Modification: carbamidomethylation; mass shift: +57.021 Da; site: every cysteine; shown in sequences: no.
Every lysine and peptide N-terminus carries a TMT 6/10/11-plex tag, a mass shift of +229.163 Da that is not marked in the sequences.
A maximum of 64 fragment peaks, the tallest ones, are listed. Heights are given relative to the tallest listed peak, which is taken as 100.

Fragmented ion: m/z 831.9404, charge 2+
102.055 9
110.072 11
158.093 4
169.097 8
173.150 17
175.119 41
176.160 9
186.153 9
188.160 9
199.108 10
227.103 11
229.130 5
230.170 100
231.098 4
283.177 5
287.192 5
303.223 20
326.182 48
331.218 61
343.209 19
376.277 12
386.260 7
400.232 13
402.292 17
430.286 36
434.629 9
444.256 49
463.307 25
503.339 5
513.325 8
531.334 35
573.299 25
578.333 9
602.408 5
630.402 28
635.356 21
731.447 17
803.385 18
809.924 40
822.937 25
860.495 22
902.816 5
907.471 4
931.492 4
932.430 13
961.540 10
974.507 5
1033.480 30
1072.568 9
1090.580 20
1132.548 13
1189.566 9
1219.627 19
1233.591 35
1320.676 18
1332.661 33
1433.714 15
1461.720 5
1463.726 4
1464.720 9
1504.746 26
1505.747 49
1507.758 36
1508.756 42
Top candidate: TVTVTETEETPAR (prob. 0.99)
Mods: only the fixed ones
Molecular formula: C67[13C]4H120N17[15N]O27
Calculated mass: 1661.8675 Da
Precursor mass error: -0.7 ppm
Backbone bonds with an ion: 11 of 12
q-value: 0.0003
Source protein: UBL fusion protein SDE2 (Sde2, Q5BJN8)
Measured neutral mass: 1661.866 Da
Residues whose order the peaks leave open: P11-A12
Matched peaks:
102.055 9 immonium E
110.072 11 n/a
158.093 4 y1-NH3
169.097 8 internal PA
173.150 17 n/a
175.119 41 y1
176.160 9 n/a
186.153 9 n/a
188.160 9 n/a
199.108 10 internal TP
227.103 11 n/a
229.130 5 y2-NH3
230.170 100 tag ion
231.098 4 internal TE
283.177 5 n/a
287.192 5 n/a
303.223 20 a1
326.182 48 y3-NH3
331.218 61 b1
343.209 19 y3
376.277 12 n/a
386.260 7 n/a
400.232 13 n/a
402.292 17 a2
430.286 36 b2
434.629 9 n/a
444.256 49 y4
463.307 25 n/a
503.339 5 a3
513.325 8 b3-H2O
531.334 35 b3
573.299 25 y5
578.333 9 n/a
602.408 5 a4
630.402 28 b4
635.356 21 n/a
731.447 17 b5
803.385 18 y7
809.924 40 n/a
822.937 25 parent-H2O(2+)
860.495 22 b6
902.816 5 n/a
907.471 4 n/a
931.492 4 n/a
932.430 13 y8
961.540 10 b7
974.507 5 n/a
1033.480 30 y9
1072.568 9 b8-H2O
1090.580 20 b8
1132.548 13 y10
1189.566 9 n/a
1219.627 19 b9
1233.591 35 y11
1320.676 18 b10
1332.661 33 y12
1433.714 15 n/a
1461.720 5 n/a
1463.726 4 n/a
1464.720 9 n/a
1504.746 26 n/a
1505.747 49 n/a
1507.758 36 n/a
1508.756 42 n/a

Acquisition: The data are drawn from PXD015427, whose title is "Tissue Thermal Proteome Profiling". The material is from Rattus norvegicus. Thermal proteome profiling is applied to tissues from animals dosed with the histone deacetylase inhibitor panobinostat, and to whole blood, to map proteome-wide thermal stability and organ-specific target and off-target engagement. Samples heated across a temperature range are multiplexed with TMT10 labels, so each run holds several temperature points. Digestion protease: trypsin. MS2 spectra: HCD, acquired on Q Exactive.